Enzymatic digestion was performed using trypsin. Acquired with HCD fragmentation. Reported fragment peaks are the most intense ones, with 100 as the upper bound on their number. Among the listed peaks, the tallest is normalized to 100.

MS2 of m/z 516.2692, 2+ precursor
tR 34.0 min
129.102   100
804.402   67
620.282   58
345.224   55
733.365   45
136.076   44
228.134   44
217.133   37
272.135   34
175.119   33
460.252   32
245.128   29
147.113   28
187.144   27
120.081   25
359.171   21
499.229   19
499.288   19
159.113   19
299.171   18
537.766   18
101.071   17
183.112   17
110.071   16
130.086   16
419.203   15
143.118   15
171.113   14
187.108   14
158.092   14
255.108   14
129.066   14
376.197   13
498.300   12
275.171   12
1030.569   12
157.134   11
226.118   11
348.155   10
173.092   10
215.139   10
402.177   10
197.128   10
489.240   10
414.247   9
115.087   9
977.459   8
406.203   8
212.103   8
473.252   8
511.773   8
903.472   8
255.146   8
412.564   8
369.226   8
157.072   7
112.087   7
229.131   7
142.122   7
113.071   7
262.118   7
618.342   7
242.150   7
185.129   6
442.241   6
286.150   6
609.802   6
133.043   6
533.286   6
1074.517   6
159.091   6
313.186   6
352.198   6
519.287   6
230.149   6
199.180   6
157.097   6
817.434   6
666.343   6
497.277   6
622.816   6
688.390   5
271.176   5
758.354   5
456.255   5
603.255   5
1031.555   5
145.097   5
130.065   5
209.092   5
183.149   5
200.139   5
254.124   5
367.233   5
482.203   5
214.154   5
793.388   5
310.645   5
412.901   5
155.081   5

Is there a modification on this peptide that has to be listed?
Yes, it is modified: carbamidomethylation on C6 and deamidation on N7.

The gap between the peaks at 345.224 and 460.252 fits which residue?
It works out to 115.028, which fits asparagine (N) with deamidation (residue mass 115.027).

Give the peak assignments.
{"a2": 101.071, "imm(R-NH3)": 112.087, "b2": 129.066, "imm(C(cam))": 133.043, "y1-NH3": 158.092, "y1": 175.119, "a3": 200.139, "b3": 228.134, "AVA internal": 242.150, "y2-NH3": 271.176, "b4": 299.171, "y5^2": 310.645, "y3": 345.224, "y4-H2O": 442.241, "y4": 460.252, "y5-NH3": 603.255, "y5": 620.282, "y6": 733.365, "y7": 804.402, "y8": 903.472}

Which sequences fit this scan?
GAVALC[+57.0215]N[+0.9840]GLR (0.99)

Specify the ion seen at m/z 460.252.
At m/z 460.252 the ion is y4, which denotes the last 4 residues (NGLR), charge 1+.

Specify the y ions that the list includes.
y1, y3, y4, y5, y6, y7 and y8.

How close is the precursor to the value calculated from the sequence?
Expected m/z 516.2688; deviation +0.9 ppm.

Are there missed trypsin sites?
No missed sites.